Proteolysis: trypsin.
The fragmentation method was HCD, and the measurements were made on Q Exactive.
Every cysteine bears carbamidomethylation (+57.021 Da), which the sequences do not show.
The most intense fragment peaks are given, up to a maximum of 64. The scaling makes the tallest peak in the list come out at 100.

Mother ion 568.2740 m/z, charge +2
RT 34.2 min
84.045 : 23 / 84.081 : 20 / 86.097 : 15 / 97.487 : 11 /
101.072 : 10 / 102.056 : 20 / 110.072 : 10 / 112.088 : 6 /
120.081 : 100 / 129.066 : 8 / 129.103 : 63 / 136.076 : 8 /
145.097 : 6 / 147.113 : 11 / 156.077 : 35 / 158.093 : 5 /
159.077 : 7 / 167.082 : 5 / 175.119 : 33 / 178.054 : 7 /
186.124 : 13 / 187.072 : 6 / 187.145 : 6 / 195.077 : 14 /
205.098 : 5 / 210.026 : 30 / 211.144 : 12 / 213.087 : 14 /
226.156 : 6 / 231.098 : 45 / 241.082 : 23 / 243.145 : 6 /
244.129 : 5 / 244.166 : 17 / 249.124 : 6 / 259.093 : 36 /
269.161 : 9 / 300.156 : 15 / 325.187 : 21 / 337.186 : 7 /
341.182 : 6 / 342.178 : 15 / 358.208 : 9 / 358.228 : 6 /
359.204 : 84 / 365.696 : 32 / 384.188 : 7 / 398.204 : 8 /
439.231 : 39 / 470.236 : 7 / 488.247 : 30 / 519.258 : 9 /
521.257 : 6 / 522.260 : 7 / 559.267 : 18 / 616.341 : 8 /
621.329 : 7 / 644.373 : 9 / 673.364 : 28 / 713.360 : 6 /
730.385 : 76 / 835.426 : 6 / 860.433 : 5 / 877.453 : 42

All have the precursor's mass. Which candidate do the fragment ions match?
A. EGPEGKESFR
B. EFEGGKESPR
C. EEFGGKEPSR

C

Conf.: near certain
Fragment matches: 175.119 y1; 359.204 y3; 488.247 y4; 616.341 y5; 673.364 y6; 337.186 y6^2; 730.385 y7; 365.696 y7^2; 877.453 y8; 439.231 y8^2; 259.093 b2; 158.093 y1-17; 342.178 y3-17; 470.236 y4-18; 713.360 y7-17; 860.433 y8-17; 241.082 b2-18; 102.056 a1; 231.098 a2; 559.267 precursor-18^2; 186.124 int. GK; 205.098 int. FG; 243.145 int. GGK; 84.045 E-18 immonium; 84.081 K-17 immonium; 112.088 R-17 immonium; 120.081 F immonium